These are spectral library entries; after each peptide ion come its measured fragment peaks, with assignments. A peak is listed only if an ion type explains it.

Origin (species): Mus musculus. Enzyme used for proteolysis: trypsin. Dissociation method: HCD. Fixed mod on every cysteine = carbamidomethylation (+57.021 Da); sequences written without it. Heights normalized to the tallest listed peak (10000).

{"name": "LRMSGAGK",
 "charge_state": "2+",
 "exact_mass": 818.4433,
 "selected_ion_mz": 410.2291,
 "ions": [[101.108, 411, "Imm-K"], [104.053, 517, "Imm-M"], [112.087, 407, "Imm-R-17"], [129.103, 10000, "y1-18"], [130.087, 6118, "y1-17"], [147.113, 4766, "y1"], [186.124, 1632, "y2-18"], [187.108, 854, "y2-17"], [204.135, 2773, "y2"], [253.166, 2561, "b2-17"], [270.193, 1078, "b2"], [517.292, 630, "a5"], [545.287, 2529, "b5"], [550.267, 487, "y6"], [588.329, 4907, "a6"], [616.324, 1925, "b6"], [645.351, 3186, "a7"], [673.346, 2905, "b7"]]}
Certainty: very strong